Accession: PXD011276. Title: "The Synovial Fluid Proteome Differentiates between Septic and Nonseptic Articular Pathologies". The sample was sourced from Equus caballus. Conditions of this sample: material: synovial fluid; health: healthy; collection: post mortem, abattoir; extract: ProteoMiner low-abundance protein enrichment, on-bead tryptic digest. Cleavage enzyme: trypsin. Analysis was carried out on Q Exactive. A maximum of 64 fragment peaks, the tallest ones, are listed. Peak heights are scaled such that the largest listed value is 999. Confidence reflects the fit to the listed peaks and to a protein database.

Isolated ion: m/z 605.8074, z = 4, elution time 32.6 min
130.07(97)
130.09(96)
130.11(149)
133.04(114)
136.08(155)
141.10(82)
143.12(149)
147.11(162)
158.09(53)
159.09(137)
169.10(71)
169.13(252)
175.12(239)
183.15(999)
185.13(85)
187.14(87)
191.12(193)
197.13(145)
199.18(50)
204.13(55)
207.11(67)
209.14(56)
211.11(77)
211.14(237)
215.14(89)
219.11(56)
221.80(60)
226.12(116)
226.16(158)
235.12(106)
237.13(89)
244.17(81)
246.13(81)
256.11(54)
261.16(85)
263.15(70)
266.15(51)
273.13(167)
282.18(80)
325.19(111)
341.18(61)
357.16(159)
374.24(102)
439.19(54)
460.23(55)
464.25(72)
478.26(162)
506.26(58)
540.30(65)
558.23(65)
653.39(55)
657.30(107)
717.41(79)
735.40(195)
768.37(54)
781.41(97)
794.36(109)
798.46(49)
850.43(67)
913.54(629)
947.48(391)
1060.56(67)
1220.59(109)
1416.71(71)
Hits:
* PIAFSDHVHPVC(cam)LPDKETTTR (firm, 99%)
Calculated monoisotopic mass: 2419.1954 Da
Precursor error: +2.1 ppm
Intensity explained: 38%
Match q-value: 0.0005
Protein's organism: Equus caballus
Interpreted peaks: {"imm. C(cam)": 133.04, "y1-17": 158.09, "y1": 175.12, "a2": 183.15, "b2": 211.14, "b3": 282.18, "PDK internal": 341.18, "PVC(cam) internal": 357.16, "SDHV internal": 439.19, "y4": 478.26, "y6": 735.40, "b7": 768.37, "y7": 850.43, "y8": 947.48, "y9": 1060.56, "y10": 1220.59, "y12": 1416.71}